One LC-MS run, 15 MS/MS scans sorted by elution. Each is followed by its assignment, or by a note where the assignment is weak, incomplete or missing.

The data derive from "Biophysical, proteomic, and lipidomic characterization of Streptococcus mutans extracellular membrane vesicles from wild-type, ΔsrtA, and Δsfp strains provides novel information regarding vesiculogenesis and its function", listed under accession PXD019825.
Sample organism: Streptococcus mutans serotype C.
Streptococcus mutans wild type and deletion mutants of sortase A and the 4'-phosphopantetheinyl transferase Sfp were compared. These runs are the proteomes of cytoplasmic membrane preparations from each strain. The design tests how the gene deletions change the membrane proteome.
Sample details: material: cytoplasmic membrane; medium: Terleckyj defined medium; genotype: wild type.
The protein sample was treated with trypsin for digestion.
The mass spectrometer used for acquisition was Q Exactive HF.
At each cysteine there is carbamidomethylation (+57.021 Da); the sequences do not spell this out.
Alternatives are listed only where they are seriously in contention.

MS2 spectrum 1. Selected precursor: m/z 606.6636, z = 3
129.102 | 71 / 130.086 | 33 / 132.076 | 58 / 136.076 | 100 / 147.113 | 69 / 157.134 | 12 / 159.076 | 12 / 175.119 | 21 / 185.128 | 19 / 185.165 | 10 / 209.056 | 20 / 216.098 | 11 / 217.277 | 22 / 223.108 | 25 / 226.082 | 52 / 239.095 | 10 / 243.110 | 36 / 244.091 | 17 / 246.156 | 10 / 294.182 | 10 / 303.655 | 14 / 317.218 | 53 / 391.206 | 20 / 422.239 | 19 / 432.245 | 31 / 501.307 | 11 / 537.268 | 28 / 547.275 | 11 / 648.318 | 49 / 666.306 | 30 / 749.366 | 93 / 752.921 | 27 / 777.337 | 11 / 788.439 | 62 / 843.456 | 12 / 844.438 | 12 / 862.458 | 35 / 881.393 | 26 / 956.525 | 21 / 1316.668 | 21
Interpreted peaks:
y1: 175.119
y13(2+): 752.921
y14(2+): 788.439
b2: 243.110
b2-NH3: 226.082
immonium Y: 136.076
Best hit: QNAYLEAELGVKVIDR
Match probability: 60%
Observed mass: 1816.969 Da

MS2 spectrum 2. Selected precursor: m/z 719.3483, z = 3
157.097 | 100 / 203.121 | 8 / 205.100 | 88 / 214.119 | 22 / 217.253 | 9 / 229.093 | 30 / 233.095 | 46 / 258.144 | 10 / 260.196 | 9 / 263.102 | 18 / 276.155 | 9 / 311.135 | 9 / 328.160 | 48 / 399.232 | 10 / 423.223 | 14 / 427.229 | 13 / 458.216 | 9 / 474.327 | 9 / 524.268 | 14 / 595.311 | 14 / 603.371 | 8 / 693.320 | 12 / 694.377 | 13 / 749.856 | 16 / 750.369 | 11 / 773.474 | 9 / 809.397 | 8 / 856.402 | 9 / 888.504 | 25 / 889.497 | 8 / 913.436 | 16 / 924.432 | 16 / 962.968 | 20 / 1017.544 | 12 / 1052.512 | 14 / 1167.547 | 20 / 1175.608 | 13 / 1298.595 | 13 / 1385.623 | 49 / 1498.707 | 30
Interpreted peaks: none
Best hit: unassigned
Observed mass: 2155.023 Da
Some peaks fit a peptide that may have been co-isolated: TMVNNVISMDKDDVATFEK (3+, m/z 719.68): b2 233.095, y2 276.155, y3 423.223, y4 524.268, y5 595.311, y6 694.377, y8 924.432, y10 1167.547, y11 1298.595, y12 1385.623, y13 1498.707

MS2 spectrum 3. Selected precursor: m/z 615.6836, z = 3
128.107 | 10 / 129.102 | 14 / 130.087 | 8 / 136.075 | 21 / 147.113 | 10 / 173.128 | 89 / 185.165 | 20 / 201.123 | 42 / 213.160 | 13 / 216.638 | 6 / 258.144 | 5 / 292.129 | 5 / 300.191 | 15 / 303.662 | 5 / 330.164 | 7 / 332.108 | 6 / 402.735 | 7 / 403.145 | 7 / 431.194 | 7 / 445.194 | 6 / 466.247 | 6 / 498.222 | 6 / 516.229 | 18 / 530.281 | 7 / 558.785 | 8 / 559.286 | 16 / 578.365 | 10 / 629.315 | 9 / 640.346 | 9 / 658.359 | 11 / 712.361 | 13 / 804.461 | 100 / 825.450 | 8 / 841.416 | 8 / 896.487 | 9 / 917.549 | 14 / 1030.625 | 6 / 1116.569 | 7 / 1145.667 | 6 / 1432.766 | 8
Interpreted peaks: none
Best hit: LAIAFHKLVSTNDIFR
Match probability: 35%
Also possible: ISDELLDLLKSWGLNK selected as M+1, probability 10%
The fragments do not clearly separate these candidates.
Observed mass: 1844.029 Da

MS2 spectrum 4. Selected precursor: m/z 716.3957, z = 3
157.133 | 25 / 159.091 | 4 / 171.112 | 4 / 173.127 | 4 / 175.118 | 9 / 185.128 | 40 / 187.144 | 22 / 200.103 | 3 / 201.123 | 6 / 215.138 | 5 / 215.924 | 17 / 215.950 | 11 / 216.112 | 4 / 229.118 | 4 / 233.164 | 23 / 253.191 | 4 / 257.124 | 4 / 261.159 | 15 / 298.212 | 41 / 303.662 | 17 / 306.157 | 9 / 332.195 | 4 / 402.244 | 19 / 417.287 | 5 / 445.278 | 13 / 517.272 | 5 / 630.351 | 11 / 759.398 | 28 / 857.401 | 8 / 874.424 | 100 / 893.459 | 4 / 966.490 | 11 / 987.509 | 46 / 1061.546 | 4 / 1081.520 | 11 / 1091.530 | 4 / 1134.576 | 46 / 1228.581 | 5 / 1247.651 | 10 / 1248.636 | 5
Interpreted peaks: none
Best hit: unidentified
Observed mass: 2146.165 Da
Some peaks fit a peptide that may have been co-isolated: AIIFIDEIDAVGR (2+, m/z 716.39): y1 175.118, b2 185.128, b3 298.212, y4 402.244, b4 445.278, y5 517.272, y7 759.398, y8 874.424, y9 987.509, y10 1134.576

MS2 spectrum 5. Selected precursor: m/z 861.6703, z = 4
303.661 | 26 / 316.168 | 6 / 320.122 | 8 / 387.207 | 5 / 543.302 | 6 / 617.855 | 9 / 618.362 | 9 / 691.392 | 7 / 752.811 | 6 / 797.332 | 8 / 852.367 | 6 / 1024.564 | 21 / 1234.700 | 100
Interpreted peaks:
y6: 691.392
y9: 1024.564
y11: 1234.700
y11(2+): 617.855
b3: 316.168
b4: 387.207
y11(2+) 13C: 618.362
Best hit: IAMAFDTDDNEQVGQTTSDGIPIYGISSIKEK
Match probability: 60%
Observed mass: 3442.652 Da

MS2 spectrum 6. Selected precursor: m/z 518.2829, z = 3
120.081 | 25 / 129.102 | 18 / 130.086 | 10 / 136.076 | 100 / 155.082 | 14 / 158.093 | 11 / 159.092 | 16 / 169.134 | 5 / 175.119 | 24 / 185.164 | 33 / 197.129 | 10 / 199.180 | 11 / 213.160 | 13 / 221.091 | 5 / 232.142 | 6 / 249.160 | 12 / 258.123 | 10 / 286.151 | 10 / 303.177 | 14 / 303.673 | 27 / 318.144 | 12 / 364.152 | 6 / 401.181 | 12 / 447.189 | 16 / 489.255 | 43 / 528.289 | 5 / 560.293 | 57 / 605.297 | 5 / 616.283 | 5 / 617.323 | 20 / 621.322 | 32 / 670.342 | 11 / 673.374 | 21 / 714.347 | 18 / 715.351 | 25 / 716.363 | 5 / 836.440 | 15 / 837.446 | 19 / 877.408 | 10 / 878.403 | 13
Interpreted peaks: none
Best hit: unidentified
Observed mass: 1551.827 Da

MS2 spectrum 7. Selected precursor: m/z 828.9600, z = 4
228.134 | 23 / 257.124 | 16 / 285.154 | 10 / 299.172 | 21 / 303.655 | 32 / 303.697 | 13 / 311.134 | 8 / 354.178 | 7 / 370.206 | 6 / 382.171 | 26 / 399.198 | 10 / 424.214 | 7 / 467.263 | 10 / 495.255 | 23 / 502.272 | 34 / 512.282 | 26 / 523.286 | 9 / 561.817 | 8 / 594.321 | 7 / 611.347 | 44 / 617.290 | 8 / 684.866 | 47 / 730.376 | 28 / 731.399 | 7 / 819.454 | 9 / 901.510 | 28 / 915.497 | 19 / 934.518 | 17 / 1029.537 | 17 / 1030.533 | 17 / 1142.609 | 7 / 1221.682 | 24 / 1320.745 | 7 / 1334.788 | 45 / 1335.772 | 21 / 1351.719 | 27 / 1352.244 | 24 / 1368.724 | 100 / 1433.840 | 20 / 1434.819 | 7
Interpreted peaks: none
Best hit: not identified
Observed mass: 3311.811 Da

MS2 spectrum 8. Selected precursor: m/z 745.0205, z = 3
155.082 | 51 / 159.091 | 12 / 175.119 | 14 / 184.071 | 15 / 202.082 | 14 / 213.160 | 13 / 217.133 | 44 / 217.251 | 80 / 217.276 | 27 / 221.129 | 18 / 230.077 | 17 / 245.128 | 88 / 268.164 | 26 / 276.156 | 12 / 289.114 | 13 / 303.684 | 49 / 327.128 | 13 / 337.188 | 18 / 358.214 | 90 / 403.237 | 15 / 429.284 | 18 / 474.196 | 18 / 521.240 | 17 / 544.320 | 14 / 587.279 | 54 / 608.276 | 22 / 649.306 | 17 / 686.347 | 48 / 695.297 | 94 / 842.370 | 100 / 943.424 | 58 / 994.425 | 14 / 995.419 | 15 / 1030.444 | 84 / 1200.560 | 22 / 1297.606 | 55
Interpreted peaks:
y2: 276.156
y4: 521.240
y5: 608.276
y6: 695.297
y7: 842.370
y8: 943.424
y9: 1030.444
y11: 1200.560
y12: 1297.606
y12(2+): 649.306
b2: 230.077
b3: 327.128
b4: 474.196
b5: 587.279
b6: 686.347
a2: 202.082
internal PG: 155.082
internal LV: 213.160
internal PF-CO: 217.133
internal PF: 245.128
internal PGL: 268.164
internal SSN: 289.114
internal PFL: 358.214
Best hit: NDPFLVSYPGLSTFSSNMEK
Match probability: 99%
Theoretical neutral mass: 2232.0409 Da; Bonds covered: 14 of 19; Organism: Streptococcus mutans; Observed mass: 2232.040 Da

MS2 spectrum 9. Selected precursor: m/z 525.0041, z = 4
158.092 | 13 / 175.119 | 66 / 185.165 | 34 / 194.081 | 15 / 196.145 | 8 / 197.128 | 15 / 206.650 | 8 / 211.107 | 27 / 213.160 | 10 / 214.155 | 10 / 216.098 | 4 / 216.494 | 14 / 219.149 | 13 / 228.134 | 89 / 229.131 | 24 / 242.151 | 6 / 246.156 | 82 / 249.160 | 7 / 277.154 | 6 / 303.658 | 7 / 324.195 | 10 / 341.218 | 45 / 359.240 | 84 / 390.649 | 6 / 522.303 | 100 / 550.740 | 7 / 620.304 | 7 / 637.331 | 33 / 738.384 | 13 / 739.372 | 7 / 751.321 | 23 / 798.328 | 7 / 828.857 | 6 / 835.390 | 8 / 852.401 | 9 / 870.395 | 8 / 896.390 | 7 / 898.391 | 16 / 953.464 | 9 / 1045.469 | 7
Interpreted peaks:
b2: 228.134
b2-NH3: 211.107
Best hit: VQYGLIEEDNTEEKQSSK
Match probability: 30%
Observed mass: 2095.987 Da

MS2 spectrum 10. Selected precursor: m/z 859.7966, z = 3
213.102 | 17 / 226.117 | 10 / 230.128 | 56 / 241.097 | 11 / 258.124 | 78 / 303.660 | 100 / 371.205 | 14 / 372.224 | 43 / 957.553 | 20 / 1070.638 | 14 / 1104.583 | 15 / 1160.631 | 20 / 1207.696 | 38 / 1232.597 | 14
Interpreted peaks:
y9: 957.553
y10: 1070.638
y11: 1207.696
y21(2+): 1160.631
b2: 258.124
b3: 371.205
a2: 230.128
Best hit: WAIETNILEDGKHIVPDIVSSIK
Match probability: 60%
Observed mass: 2576.368 Da

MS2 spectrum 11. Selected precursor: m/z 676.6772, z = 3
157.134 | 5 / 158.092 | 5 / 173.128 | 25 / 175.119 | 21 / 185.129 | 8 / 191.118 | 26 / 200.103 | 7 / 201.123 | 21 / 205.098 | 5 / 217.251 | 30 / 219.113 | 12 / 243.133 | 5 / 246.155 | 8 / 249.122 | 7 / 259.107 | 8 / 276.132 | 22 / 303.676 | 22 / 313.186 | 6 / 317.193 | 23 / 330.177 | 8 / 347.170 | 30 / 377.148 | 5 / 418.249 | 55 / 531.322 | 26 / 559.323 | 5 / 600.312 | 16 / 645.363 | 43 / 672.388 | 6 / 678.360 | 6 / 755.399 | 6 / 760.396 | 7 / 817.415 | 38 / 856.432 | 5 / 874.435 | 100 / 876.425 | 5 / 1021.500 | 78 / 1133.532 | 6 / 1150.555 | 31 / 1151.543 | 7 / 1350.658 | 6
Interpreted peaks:
y1: 175.119
y2: 246.155
y3: 317.193
y5: 531.322
y6: 645.363
y7: 760.396
y8: 817.415
y9: 874.435
y10: 1021.500
y11: 1150.555
y13: 1350.658
b2: 219.113
b3: 347.170
b6: 678.360
y1-NH3: 158.092
y9-H2O: 856.432
y11-NH3: 1133.532
a2: 191.118
internal AL-CO: 157.134
internal SL-CO: 173.128
internal AL: 185.129
internal QA: 200.103
internal SL: 201.123
internal FG: 205.098
internal LE: 243.133
internal FQ: 276.132
internal QAL: 313.186
internal FGGD: 377.148
Best hit: AFQALFSLEFGGDNLTAAR
Match probability: 99%
Theoretical neutral mass: 2027.0112 Da; Bonds covered: 13 of 18; Organism: Streptococcus mutans; Observed mass: 2027.010 Da

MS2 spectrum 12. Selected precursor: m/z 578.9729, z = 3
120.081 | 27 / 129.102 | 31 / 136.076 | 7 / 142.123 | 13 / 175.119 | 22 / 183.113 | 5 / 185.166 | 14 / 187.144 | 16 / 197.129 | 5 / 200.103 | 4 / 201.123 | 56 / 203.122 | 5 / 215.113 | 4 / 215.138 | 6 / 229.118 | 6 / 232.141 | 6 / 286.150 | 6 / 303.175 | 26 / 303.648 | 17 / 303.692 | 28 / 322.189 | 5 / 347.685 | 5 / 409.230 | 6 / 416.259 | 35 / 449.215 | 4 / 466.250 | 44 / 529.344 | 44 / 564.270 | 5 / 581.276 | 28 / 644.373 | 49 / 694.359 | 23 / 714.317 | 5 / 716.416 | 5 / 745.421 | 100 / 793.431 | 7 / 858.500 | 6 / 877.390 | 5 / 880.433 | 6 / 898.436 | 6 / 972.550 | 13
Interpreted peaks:
y1: 175.119
y2: 232.141
y3: 303.175
y4: 416.259
y5: 529.344
y6: 644.373
y7: 745.421
y8: 858.500
y9: 972.550
b2: 215.138
b5: 564.270
b8: 877.390
y2-NH3: 215.113
y3-NH3: 286.150
b2-H2O: 197.129
a2: 187.144
internal AQ: 200.103
internal DI-CO: 201.123
internal DI: 229.118
immonium F: 120.081
Best hit: LTSDFAQNITDILAGR
Match probability: 99%
Theoretical neutral mass: 1733.8948 Da; Bonds covered: 11 of 15; Organism: Streptococcus mutans; Observed mass: 1733.897 Da
Apparently also in the isolation window: ALHDNFSIKEGLMTTIHAYTGDQMVLDGPHR (6+, m/z 578.79): b3 322.189, y3 409.230, y4 466.250, y5 581.276, y6 694.359, y7 793.431, b8 898.436

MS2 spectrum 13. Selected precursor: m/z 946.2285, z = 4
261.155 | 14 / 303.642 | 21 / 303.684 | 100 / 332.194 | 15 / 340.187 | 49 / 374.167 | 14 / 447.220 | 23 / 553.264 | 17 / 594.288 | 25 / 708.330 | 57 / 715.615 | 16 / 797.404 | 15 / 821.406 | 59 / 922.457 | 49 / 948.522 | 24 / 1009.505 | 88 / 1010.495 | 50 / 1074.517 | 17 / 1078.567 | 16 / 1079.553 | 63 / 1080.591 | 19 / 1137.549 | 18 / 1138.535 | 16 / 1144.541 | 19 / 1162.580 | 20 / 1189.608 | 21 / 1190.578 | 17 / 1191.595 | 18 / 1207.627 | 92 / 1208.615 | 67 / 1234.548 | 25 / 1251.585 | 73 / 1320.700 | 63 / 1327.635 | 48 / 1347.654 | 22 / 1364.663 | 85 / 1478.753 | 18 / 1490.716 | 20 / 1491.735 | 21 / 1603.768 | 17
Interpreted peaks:
y2: 261.155
y3: 332.194
y4: 447.220
y5: 594.288
y6: 708.330
y7: 821.406
y8: 922.457
y9: 1009.505
y10: 1137.549
y11: 1251.585
y12: 1364.663
b13: 1327.635
b14: 1490.716
y11-NH3: 1234.548
y12-NH3: 1347.654
b12-H2O: 1162.580
b22-NH3(2+): 1144.541
internal NTSA: 374.167
Best hit: SKLTSSITSGSMFYLTNTSANIILNQSTLNFDANK
Match probability: 90%
Theoretical neutral mass: 3780.8880 Da; Bonds covered: 13 of 34; Organism: Streptococcus mutans; Observed mass: 3780.885 Da

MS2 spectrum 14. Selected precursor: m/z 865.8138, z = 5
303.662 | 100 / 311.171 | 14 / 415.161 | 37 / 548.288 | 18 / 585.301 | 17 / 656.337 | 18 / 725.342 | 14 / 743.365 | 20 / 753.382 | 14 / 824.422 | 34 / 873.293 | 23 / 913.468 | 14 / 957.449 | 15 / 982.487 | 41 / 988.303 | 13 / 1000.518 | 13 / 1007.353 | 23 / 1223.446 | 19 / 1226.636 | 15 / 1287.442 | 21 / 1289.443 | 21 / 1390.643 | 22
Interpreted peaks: none
Best hit: unknown
Observed mass: 4324.033 Da

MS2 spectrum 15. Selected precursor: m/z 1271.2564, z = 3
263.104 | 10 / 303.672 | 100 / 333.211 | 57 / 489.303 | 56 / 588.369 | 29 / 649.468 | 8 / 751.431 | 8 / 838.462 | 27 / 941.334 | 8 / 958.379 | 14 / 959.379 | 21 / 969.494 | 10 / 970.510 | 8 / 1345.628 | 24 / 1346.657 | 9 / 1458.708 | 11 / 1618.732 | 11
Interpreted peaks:
y3: 333.211
y5: 489.303
y6: 588.369
y7: 751.431
y8: 838.462
y9: 969.494
y12: 1345.628
y13: 1458.708
y14: 1618.732
b9-H2O: 958.379
b9-NH3: 959.379
Best hit: EAFDDNGNIINQGTVDFLETCLDNFMSYVGVVSK
Match probability: 90%
Theoretical neutral mass: 3810.7393 Da; Bonds covered: 9 of 33; Organism: Streptococcus mutans; Observed mass: 3810.747 Da